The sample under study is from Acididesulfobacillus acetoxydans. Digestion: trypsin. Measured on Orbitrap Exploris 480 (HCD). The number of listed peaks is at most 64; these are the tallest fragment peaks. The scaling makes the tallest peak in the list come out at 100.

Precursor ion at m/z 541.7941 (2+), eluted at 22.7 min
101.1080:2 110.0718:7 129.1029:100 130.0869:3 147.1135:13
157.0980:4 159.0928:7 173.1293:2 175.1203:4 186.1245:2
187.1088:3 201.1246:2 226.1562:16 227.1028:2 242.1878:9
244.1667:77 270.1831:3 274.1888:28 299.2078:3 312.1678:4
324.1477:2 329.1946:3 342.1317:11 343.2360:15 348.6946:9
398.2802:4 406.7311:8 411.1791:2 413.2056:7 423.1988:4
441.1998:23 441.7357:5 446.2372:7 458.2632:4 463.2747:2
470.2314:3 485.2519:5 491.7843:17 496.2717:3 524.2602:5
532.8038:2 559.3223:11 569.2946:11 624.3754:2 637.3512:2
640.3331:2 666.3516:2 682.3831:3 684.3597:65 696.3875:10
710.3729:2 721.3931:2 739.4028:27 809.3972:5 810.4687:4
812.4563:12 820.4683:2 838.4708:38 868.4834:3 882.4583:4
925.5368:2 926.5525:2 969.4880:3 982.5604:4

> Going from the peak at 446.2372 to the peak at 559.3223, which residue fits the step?
The difference is 113.0851, which corresponds to leucine or isoleucine (L/I), residue mass 113.0841.

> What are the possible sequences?
#1 ISWHIGDVR: 99%

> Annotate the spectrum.
175.1203  y1
274.1888  y2
446.2372  y4
559.3223  y5
696.3875  y6
348.6946  y6++
882.4583  y7
441.7357  y7++
969.4880  y8
485.2519  y8++
201.1246  b2
524.2602  b4
637.3512  b5
809.3972  b7
173.1293  a2
496.2717  a4
110.0718  immonium H
159.0928  immonium W

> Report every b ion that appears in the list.
b2, b4, b5 and b7.

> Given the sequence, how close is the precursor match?
The calculated value is m/z 541.7907, and the resulting error is +6.2 ppm.

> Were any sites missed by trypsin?
The peptide contains none.